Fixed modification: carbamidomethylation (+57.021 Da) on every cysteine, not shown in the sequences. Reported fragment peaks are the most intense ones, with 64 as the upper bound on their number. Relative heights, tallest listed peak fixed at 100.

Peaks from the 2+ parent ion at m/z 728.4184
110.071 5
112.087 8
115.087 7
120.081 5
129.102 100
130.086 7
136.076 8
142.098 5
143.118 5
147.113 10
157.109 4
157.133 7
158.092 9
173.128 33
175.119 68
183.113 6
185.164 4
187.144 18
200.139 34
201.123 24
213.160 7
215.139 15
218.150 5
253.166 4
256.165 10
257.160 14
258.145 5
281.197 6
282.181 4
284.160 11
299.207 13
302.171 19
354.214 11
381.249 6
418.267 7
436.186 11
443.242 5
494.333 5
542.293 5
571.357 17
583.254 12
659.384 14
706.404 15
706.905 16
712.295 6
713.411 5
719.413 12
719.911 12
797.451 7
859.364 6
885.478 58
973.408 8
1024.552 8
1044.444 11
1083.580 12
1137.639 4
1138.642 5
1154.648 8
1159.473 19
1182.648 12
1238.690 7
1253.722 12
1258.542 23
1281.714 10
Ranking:
  SITLRPEGTAGVVR [probable, 95%]
Modified residues: none
Chemical formula: C62H110N20O20
Calculated monoisotopic mass: 1454.8205 Da
Mass error: +1.2 ppm
Explained intensity: 53%
Observed mass: 1454.822 Da
Fragment annotation:
110.071 5 unknown
112.087 8 Imm-R-NH3
115.087 7 unknown
120.081 5 unknown
129.102 100 unknown
130.086 7 unknown
136.076 8 unknown
142.098 5 unknown
143.118 5 unknown
147.113 10 unknown
157.109 4 y1-H2O
157.133 7 unknown
158.092 9 y1-NH3
173.128 33 a2
175.119 68 y1
183.113 6 b2-H2O
185.164 4 unknown
187.144 18 internal IT-CO
200.139 34 unknown
201.123 24 b2
213.160 7 unknown
215.139 15 internal IT
218.150 5 unknown
253.166 4 unknown
256.165 10 internal GVV
257.160 14 y2-NH3
258.145 5 unknown
281.197 6 unknown
282.181 4 unknown
284.160 11 b3-H2O
299.207 13 unknown
302.171 19 b3
354.214 11 unknown
381.249 6 unknown
418.267 7 unknown
436.186 11 unknown
443.242 5 y9++
494.333 5 unknown
542.293 5 b11++
571.357 17 b5
583.254 12 unknown
659.384 14 y7
706.404 15 unknown
706.905 16 unknown
712.295 6 unknown
713.411 5 unknown
719.413 12 p-H2O++
719.911 12 p-NH3++
797.451 7 b7
859.364 6 unknown
885.478 58 y9
973.408 8 unknown
1024.552 8 y10-NH3
1044.444 11 unknown
1083.580 12 b11
1137.639 4 y11-NH3
1138.642 5 y11-NH3 M+1
1154.648 8 a12
1159.473 19 unknown
1182.648 12 b12
1238.690 7 y12-NH3
1253.722 12 a13
1258.542 23 unknown
1281.714 10 b13

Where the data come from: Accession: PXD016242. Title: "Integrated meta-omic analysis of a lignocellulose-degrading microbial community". Experimental condition: organism: SEM1b microbial consortium (Ruminiclostridium thermocellum, Coprothermobacter proteolyticus, Methanothermobacter thermautotrophicus and others); material: cells from culture; medium: spruce cellulose medium; time: 23 h. Peptides were produced with trypsin as the protease. The peptide ions were fragmented by HCD; the mass spectrometer was Q Exactive.